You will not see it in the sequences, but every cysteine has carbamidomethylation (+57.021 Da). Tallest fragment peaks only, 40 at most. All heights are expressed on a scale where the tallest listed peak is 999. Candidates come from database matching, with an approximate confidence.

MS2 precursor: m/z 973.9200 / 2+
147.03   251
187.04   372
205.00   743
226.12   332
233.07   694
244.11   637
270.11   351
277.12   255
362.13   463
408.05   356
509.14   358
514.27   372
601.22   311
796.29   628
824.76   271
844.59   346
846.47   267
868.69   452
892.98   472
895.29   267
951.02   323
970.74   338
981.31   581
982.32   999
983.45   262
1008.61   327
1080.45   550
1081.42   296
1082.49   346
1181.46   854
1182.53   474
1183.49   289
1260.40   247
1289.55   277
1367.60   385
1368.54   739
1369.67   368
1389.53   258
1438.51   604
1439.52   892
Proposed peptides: {"TMEFAGETVGQMTMEER": "near certain"}
Calculated mass: 1945.8220 Da | Mass error: +1.8 ppm | Cleavages seen: 8 of 16 | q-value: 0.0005 | Protein's organism: Trichodesmium erythraeum | Precursor neutral mass: 1945.825 Da | Residues the ladder does not order: T1-M2, G6-E7, G10-Q11, M12-R17
Marked peaks: 1181.46 (y10) | 205.00 (a2) | 233.07 (b2) | 796.29 (y6) | 1438.51 (y13) | 981.31 (y8) | 1080.45 (y9) | 1182.53 (y10 isotope) | 362.13 (b3) | 1367.60 (y12) | 509.14 (b4) | 1081.42 (y9 isotope)

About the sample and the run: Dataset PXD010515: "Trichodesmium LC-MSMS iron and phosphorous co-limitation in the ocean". Material from Trichodesmium erythraeum IMS101 was analysed. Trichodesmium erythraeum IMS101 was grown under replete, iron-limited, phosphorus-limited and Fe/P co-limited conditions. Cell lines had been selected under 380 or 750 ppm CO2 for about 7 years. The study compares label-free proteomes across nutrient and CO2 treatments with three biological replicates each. Sample conditions: strain: IMS101. The digesting enzyme was trypsin. MS/MS acquired on Orbitrap Fusion. Fragment masses are of low resolution, good to about 0.5 m/z.